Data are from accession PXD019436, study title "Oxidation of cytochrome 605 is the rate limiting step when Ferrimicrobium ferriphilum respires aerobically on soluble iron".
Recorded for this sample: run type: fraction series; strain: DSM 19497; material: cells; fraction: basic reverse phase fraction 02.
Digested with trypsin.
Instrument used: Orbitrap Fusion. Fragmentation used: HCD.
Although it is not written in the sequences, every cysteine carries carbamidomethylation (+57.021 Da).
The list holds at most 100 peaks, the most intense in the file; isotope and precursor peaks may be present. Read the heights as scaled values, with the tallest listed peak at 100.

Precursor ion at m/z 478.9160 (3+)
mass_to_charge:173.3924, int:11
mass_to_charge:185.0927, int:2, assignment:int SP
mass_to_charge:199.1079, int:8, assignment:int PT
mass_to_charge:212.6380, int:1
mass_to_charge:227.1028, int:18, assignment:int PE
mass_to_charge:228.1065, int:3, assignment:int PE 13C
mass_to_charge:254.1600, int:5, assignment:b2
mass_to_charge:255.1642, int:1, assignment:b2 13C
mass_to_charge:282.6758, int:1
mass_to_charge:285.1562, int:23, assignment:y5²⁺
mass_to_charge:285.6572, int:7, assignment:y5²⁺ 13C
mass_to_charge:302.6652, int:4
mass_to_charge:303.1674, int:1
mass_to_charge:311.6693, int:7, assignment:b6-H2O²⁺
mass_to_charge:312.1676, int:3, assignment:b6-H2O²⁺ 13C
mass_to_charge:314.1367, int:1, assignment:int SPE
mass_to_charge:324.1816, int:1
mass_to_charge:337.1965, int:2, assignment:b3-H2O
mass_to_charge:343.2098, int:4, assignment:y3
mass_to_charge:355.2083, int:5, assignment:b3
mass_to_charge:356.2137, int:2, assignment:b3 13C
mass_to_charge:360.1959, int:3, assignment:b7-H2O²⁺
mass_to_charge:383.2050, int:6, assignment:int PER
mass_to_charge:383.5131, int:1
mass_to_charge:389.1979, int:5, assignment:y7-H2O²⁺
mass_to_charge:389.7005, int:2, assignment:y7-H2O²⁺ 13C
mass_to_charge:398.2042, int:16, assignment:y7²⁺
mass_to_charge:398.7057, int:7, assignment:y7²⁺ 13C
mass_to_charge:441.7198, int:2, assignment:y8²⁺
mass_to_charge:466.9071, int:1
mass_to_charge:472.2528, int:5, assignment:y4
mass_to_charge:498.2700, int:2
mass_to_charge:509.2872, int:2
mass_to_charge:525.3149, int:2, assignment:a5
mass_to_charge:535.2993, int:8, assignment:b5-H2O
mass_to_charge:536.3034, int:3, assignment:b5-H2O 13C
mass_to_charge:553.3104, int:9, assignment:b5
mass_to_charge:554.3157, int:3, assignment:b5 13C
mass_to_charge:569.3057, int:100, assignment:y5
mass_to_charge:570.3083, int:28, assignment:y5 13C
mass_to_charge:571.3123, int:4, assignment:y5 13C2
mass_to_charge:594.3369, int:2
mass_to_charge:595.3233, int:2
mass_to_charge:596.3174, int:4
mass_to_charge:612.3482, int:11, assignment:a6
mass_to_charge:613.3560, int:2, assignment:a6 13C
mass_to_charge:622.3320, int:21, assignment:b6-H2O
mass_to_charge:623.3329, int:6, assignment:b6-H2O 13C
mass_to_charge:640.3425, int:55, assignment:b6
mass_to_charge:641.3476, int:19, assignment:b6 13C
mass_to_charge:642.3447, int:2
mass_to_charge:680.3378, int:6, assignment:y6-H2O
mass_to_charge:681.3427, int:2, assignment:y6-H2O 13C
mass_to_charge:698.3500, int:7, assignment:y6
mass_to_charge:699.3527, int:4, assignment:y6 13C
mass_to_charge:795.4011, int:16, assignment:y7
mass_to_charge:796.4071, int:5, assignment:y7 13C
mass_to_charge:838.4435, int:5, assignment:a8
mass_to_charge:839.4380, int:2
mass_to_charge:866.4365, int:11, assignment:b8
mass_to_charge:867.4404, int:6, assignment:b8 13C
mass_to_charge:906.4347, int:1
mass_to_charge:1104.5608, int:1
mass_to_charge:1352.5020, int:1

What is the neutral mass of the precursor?
Computed: 1433.726 Da. Method: (m/z − 1.00728) × 3.

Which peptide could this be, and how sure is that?
RPTPTSPEPERPA
ID confidence: 99%

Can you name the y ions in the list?
y3, y4, y5, y6, y7 and y8.

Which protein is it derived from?
Endoribonuclease YbeY (ybeY, A0A0D8FUP2), residues 89 to 101.

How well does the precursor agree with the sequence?
-0.1 ppm, based on a calculated m/z of 478.9160.

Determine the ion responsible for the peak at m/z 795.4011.
The peak at m/z 795.4011 comes from y7, that is, the last 7 residues (PEPERPA), charge 1+.